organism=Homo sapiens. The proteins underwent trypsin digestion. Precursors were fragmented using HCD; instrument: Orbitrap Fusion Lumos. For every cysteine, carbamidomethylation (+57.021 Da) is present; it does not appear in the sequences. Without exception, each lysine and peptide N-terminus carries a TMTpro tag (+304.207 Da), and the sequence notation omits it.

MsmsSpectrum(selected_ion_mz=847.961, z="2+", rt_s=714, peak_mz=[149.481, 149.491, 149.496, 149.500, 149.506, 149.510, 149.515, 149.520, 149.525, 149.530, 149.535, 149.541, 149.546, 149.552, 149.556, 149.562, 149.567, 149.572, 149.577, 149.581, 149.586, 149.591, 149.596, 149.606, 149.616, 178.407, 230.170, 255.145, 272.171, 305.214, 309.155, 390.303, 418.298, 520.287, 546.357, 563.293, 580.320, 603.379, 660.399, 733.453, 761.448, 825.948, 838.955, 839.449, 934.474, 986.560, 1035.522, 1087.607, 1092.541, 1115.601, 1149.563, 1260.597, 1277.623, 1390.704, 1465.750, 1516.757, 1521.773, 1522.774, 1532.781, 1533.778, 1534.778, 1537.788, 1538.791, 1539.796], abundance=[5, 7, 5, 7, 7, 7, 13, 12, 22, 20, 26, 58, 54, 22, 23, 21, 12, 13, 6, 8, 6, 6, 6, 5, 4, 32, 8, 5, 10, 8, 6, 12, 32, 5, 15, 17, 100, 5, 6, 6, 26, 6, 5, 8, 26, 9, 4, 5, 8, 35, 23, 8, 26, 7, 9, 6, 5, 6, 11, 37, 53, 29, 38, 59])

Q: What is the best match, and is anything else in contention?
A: LQGGTPQEPPNPR - 0.99

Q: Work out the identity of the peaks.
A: 580.320 = y5, 1115.601 = b8, 418.298 = b1, 934.474 = y8, 1277.623 = y12, 761.448 = b5, 1149.563 = y11, 563.293 = y5-NH3, 546.357 = b2, 390.303 = a1, 272.171 = y2, 986.560 = b7, 839.449 = parent-NH3(2+), 305.214 = intact tag, 1260.597 = y12-NH3, 1092.541 = y10, 733.453 = a5, 660.399 = b4, 309.155 = PPN internal, 1087.607 = a8, 255.145 = y2-NH3, 838.955 = parent-H2O(2+), 603.379 = b3, 1035.522 = y9

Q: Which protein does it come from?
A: Kinesin light chain 2 (KLC2, Q9H0B6), residues 564 to 576.

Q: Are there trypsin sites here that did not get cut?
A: Zero missed sites.

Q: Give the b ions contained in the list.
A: b1, b2, b3, b4, b5, b7 and b8.

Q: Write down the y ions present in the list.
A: y2, y5, y8, y9, y10, y11 and y12.